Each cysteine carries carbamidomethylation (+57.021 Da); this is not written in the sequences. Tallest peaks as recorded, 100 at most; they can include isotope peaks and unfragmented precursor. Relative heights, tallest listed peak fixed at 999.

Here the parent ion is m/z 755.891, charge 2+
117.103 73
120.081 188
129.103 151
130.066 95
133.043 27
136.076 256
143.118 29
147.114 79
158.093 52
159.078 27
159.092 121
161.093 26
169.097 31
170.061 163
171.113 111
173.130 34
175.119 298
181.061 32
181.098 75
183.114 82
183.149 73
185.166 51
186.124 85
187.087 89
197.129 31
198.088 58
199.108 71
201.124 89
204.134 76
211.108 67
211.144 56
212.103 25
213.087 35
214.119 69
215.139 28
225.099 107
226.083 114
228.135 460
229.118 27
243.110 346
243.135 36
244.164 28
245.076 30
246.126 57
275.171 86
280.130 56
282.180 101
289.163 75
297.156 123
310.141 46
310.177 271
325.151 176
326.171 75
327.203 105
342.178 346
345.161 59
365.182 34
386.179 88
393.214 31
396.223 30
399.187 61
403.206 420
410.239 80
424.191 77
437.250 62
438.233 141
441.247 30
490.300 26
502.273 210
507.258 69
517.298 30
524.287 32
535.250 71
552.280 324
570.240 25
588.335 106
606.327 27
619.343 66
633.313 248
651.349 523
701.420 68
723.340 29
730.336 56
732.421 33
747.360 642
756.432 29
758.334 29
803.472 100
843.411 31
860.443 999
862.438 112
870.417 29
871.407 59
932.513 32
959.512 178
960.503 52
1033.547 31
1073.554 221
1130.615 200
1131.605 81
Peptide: [Gln->pyro-Glu]-QVVQNVINMVNNR
Assignment confidence: 0.99
Mods: cyclisation to pyroglutamate on the N-terminus | Formula: C63H107N21O20S | Theoretical neutral mass: 1509.7722 Da | Explained intensity: 59% | Backbone bonds with an ion: 11 of 12 | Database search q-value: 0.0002 | Taxon: Sordaria macrospora | Measured neutral mass: 1509.767 Da | Order not fixed by the main ion series: Q1-V2
Peak assignments: 158.093: y1-NH3+; 175.119: y1+; 183.114: a2+; 186.124: NV-CO internal; 211.108: b2+; 214.119: NV internal; 228.135: VQ internal; 243.110: QN internal; 282.180: a3+; 289.163: y2+; 310.177: b3+; 327.203: VVQ internal; 342.178: VQN internal; 345.161: NMV internal; 386.179: y3-NH3+; 403.206: y3+; 410.239: a4+; 438.233: b4+; 441.247: VVQN internal; 502.273: y4+; 524.287: a5+; 535.250: b5-NH3+; 552.280: b5+; 633.313: y5+; 651.349: b6+; 730.336: y6-NH3+; 747.360: y6+; 843.411: y7-NH3+; 860.443: y7+; 959.512: y8+; 1073.554: y9+

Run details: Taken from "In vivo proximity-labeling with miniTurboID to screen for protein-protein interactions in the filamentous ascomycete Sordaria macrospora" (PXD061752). Origin (species): Sordaria macrospora. Recorded for this sample: material: mycelium, biotin affinity-enriched proteins; medium: Biomalt maize medium. The proteins underwent trypsin digestion. Tandem mass spectra were obtained on Q Exactive HF. Processing: isotope clusters collapsed and converted to charge 1; other peaks left as measured.